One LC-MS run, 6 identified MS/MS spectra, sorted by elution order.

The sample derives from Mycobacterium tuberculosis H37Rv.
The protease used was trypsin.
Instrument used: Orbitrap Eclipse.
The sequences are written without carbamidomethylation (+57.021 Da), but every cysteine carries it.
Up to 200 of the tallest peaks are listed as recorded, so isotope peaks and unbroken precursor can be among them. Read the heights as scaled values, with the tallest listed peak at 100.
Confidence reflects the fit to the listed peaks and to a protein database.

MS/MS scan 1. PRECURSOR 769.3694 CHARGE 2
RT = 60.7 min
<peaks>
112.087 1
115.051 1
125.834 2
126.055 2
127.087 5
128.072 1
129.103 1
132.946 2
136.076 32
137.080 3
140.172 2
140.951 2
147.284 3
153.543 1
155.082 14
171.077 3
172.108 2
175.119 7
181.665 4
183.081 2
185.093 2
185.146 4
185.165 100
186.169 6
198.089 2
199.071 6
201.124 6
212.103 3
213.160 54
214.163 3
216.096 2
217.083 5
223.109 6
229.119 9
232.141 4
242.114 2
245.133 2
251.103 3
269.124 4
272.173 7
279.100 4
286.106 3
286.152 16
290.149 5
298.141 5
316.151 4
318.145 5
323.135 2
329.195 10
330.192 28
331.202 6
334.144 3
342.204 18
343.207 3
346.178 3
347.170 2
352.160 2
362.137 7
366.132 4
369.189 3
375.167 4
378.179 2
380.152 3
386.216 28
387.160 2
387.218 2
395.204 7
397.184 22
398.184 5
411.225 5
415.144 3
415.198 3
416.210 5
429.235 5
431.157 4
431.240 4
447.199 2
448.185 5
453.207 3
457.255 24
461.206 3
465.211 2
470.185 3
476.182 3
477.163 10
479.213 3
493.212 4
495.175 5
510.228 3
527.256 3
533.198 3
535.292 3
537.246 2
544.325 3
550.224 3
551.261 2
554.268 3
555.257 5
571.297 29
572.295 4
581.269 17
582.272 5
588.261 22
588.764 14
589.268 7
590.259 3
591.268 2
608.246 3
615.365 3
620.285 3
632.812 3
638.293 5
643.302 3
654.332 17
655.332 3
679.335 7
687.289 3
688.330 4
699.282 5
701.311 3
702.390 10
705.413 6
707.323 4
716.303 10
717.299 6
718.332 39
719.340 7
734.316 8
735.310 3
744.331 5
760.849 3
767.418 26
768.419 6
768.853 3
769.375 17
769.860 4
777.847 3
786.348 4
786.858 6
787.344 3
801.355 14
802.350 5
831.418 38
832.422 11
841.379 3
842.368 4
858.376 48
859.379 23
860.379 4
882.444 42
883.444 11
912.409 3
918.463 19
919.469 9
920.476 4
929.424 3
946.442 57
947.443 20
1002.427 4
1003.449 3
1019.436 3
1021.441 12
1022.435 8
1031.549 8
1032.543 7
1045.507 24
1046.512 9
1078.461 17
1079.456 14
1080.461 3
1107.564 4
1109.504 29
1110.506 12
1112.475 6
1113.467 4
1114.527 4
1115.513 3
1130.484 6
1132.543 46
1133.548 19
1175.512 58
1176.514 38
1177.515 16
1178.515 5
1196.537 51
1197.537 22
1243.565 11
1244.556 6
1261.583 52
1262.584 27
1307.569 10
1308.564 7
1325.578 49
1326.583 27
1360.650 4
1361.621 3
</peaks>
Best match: IVESYDLM[Oxidation]NAGGPR
Probability correct: 99%
Molecular formula: C65H104N18O23S
Share of listed intensity explained: 59%
Backbone bonds with an ion: 12 of 13
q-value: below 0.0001
Fragment assignments: {"112.087": "imm(R-NH3)", "115.051": "int GG", "127.087": "int GP-CO", "136.076": "imm(Y)", "137.080": "imm(Y) iso1", "155.082": "int GP", "175.119": "y1", "185.165": "a2", "186.169": "a2 iso1", "199.071": "int ES-H2O", "201.124": "int VE-CO", "212.103": "int GGP", "213.160": "b2", "214.163": "b2 iso1", "217.083": "int ES", "223.109": "int SY-CO", "229.119": "int VE", "251.103": "int SY", "272.173": "y2", "279.100": "int YD", "298.141": "int VES-H2O", "316.151": "int VES", "329.195": "y3", "342.204": "b3", "343.207": "b3 iso1", "366.132": "int SYD", "369.189": "y4-NH3", "375.167": "int LM[Oxidation]N", "386.216": "y4", "387.218": "y4 iso1", "411.225": "b4-H2O", "416.210": "y8^2+", "429.235": "b4", "457.255": "y5", "465.211": "y9-NH3^2+", "479.213": "int VESY", "495.175": "int ESYD", "554.268": "y6-NH3", "555.257": "y10^2+", "571.297": "y6", "572.295": "y6 iso1", "590.259": "y11-NH3^2+", "654.332": "y7-CH4SO", "655.332": "y7-CH4SO iso1", "679.335": "a6", "701.311": "y7-NH3", "707.323": "b6", "718.332": "y7", "719.340": "y7 iso1", "760.849": "precursor-NH3^2+", "767.418": "y8-CH4SO", "768.419": "y8-CH4SO iso1", "769.375": "precursor^2+", "831.418": "y8", "832.422": "y8 iso1", "882.444": "y9-CH4SO", "883.444": "y9-CH4SO iso1", "929.424": "y9-NH3", "946.442": "y9", "947.443": "y9 iso1", "1045.507": "y10-CH4SO", "1046.512": "y10-CH4SO iso1", "1109.504": "y10", "1110.506": "y10 iso1", "1132.543": "y11-CH4SO", "1133.548": "y11-CH4SO iso1", "1196.537": "y11", "1197.537": "y11 iso1", "1261.583": "y12-CH4SO", "1262.584": "y12-CH4SO iso1", "1307.569": "y12-H2O", "1308.564": "y12-H2O iso1", "1325.578": "y12", "1326.583": "y12 iso1", "1360.650": "y13-CH4SO"}
Another precursor seems to contribute: QSGGYGPSPGGGQPGYGGYGEYGR/3 at m/z 769.00, with b2 216.096, y2 232.141, y3 395.204, b6 550.224, y5 581.269, b8 734.316, y6 744.331, y7 801.355, y8 858.376, b12 1002.427, y9 1021.441, y10 1078.461, b13 1130.484, y11 1175.512

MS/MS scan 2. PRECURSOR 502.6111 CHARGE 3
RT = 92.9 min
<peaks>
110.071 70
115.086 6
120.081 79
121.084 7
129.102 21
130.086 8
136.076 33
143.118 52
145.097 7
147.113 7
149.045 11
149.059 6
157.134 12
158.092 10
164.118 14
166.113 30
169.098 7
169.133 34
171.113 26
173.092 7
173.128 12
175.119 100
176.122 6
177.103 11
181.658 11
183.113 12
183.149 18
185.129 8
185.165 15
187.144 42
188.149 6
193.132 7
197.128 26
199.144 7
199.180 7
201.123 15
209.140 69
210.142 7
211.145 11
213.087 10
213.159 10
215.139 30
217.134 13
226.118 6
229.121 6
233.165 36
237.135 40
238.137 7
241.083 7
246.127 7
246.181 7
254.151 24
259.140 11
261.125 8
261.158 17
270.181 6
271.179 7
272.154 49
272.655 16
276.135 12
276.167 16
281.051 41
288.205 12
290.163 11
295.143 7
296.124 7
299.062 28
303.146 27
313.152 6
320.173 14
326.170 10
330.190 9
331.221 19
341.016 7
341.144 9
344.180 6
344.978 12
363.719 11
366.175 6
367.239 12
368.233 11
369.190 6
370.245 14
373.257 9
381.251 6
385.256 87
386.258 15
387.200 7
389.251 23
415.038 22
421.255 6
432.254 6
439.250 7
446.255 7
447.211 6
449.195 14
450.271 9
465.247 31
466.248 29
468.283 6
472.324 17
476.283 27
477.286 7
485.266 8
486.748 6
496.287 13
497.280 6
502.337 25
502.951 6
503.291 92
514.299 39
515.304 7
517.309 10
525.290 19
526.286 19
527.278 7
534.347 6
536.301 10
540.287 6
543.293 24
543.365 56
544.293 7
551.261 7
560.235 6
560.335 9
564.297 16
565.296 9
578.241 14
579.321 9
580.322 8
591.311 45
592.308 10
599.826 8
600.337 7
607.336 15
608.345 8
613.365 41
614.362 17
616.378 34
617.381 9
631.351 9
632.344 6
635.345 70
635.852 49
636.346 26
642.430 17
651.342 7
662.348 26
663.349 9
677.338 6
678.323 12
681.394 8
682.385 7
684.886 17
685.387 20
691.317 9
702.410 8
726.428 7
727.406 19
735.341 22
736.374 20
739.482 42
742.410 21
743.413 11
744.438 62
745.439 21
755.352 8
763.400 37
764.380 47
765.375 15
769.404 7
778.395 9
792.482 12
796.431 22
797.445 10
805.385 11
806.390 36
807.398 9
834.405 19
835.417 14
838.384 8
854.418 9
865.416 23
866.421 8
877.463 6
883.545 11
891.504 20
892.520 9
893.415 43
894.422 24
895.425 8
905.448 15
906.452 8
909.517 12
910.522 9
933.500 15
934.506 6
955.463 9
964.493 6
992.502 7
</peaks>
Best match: HVALITVNDPDRR
Probability correct: 90%
Molecular formula: C64H108N22O20
Share of listed intensity explained: 21%
Backbone bonds with an ion: 9 of 12
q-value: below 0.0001
Fragment assignments: {"110.071": "imm(H)", "158.092": "y1-NH3", "166.113": "y2^2+", "175.119": "y1", "176.122": "y1 iso1", "209.140": "a2", "210.142": "a2 iso1", "237.135": "b2", "238.137": "b2 iso1", "272.154": "y4^2+", "272.655": "y4^2+ iso1", "290.163": "b3-H2O", "331.221": "y2", "369.190": "int PDR", "421.255": "b4", "446.255": "y3", "486.748": "y8^2+", "525.290": "y4-H2O", "534.347": "b5", "543.293": "y4", "544.293": "y4 iso1", "591.311": "y10-NH3^2+", "599.826": "y10^2+", "635.345": "y11^2+", "635.852": "y11^2+ iso1", "684.886": "y12^2+", "685.387": "y12^2+ iso1", "755.352": "y6-NH3", "854.418": "y7-NH3", "955.463": "y8-NH3"}

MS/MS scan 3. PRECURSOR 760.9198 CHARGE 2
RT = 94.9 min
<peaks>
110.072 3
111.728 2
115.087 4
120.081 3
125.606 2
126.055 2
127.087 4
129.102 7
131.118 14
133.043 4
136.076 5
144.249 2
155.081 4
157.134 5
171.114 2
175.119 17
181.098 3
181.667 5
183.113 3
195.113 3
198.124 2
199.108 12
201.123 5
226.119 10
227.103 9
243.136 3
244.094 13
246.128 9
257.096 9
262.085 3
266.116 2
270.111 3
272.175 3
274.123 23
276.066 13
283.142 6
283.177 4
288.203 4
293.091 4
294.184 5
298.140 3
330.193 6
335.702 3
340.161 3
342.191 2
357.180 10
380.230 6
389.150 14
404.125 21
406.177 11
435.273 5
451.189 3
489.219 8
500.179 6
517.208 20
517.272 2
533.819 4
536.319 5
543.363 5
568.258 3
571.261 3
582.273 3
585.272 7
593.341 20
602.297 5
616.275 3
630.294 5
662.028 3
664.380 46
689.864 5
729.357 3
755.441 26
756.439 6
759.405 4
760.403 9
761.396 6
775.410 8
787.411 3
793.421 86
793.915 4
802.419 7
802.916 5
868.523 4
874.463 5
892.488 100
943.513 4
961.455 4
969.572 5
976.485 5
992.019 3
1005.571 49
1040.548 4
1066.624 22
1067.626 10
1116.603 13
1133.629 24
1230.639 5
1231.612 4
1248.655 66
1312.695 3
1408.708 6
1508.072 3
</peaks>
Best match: DIPEPTIPDGVVIR
Probability correct: 90%
Molecular formula: C68H113N17O22
Share of listed intensity explained: 11%
Backbone bonds with an ion: 7 of 13
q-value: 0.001
Fragment assignments: {"175.119": "y1", "201.123": "a2", "288.203": "y2", "533.819": "y10^2+", "543.363": "y5", "755.441": "y7", "756.439": "y7 iso1", "868.523": "y8", "969.572": "y9", "1066.624": "y10", "1067.626": "y10 iso1"}
Another precursor seems to contribute: LCDQLVEAGTFIR/2 at m/z 761.39, with b2 274.123, b3 389.150, y3 435.273, b4 517.208, y4 536.319, y5 593.341, b5 630.294, y6 664.380, b6 729.357, y7 793.421, y8 892.488, y9 1005.571, y10 1133.629, y11 1248.655

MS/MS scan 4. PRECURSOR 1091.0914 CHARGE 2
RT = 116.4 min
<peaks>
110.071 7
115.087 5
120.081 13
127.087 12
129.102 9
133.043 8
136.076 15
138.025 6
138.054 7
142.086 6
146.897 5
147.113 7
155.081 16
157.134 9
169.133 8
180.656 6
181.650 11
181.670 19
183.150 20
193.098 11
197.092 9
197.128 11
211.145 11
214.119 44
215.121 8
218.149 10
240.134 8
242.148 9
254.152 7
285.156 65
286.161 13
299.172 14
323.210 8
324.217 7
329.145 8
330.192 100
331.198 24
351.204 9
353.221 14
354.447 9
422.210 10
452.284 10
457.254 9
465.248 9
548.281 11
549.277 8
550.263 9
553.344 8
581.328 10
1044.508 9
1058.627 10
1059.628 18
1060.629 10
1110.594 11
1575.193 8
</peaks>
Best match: VNALCPGPVNTPLLQELFAK
Probability correct: 90%
Molecular formula: C99H161N25O28S
Share of listed intensity explained: 35%
Backbone bonds with an ion: 5 of 19
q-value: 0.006
Fragment assignments: {"120.081": "imm(F)", "129.102": "y1-H2O", "133.043": "imm(C(cam))", "147.113": "y1", "197.092": "b2-NH3", "214.119": "b2", "215.121": "b2 iso1", "218.149": "y2", "254.152": "int GPV", "285.156": "b3", "286.161": "b3 iso1", "299.172": "int NAL", "351.204": "int PGPV", "452.284": "int PLLQ", "465.248": "int PGPVN", "581.328": "int PLLQE", "1058.627": "y9"}

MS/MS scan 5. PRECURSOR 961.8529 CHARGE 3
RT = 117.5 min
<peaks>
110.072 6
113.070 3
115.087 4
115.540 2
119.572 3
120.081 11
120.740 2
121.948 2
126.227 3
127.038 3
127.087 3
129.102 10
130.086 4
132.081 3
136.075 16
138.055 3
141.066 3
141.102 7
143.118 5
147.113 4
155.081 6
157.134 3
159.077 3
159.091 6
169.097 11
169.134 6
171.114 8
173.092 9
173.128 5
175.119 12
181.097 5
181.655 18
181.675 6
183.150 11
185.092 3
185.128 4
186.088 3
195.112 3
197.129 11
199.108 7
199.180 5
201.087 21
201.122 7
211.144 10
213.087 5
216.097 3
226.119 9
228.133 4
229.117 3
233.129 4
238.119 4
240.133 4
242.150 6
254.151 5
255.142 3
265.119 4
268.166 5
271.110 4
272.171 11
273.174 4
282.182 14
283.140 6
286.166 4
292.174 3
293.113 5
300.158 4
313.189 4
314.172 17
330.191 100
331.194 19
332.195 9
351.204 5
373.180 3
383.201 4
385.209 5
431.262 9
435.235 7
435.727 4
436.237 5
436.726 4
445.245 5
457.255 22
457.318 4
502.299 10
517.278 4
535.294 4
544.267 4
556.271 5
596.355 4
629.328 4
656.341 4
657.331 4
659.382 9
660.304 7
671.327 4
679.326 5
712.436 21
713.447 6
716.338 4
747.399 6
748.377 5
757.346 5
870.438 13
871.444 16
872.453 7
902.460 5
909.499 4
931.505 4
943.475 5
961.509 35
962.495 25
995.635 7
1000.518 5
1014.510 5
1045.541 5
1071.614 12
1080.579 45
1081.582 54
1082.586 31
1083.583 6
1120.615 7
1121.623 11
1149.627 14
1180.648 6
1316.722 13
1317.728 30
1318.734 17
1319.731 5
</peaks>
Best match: AELLAM[Oxidation]SPNALQHYSVFGLLPIAVGQK
Probability correct: 90%
Molecular formula: C132H211N33O37S
Share of listed intensity explained: 13%
Backbone bonds with an ion: 7 of 26
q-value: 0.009
Fragment assignments: {"110.072": "imm(H)", "120.081": "imm(F)", "129.102": "y1-H2O", "130.086": "y1-NH3", "136.075": "imm(Y)", "147.113": "y1", "173.092": "a2", "201.087": "b2", "314.172": "b3", "431.262": "y4", "502.299": "y5", "712.436": "y7", "995.635": "y10"}

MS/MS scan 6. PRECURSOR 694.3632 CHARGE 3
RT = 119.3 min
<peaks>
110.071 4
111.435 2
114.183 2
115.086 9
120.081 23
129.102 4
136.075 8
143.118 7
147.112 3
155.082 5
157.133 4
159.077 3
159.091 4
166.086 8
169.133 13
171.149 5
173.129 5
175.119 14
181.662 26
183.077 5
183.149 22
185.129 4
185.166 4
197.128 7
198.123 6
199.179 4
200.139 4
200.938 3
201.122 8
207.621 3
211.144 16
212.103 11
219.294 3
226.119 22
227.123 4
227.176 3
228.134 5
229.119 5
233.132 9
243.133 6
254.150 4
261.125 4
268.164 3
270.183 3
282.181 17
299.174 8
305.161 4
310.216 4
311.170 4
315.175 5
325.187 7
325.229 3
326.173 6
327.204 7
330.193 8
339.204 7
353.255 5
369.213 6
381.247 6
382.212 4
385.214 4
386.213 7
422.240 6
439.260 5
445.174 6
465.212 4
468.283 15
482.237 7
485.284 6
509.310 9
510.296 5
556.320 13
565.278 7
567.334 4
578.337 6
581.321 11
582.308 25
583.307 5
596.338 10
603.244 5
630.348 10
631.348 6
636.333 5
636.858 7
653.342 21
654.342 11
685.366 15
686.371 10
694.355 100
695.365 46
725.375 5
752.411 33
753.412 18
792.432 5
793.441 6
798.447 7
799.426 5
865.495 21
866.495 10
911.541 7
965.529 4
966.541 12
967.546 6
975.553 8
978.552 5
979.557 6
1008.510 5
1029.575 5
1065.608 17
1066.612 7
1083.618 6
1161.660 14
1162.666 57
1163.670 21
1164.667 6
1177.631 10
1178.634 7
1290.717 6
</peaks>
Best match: EAFDASPNLASLIVAPYFR
Probability correct: 90%
Molecular formula: C97H145N23O28
Share of listed intensity explained: 25%
Backbone bonds with an ion: 7 of 18
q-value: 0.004
Fragment assignments: {"120.081": "imm(F)", "136.075": "imm(Y)", "175.119": "y1", "183.077": "b2-H2O", "243.133": "y3^2+", "268.164": "int VAP", "299.174": "int NLA", "305.161": "y2-NH3", "325.187": "int PNL", "381.247": "int IVAP", "445.174": "b4-H2O", "565.278": "y4-NH3", "582.308": "y4", "583.307": "y4 iso1", "596.338": "int PNLASL", "603.244": "b6-H2O", "653.342": "y5", "654.342": "y5 iso1", "752.411": "y6", "753.412": "y6 iso1", "865.495": "y7", "866.495": "y7 iso1", "1065.608": "y9", "1066.612": "y9 iso1"}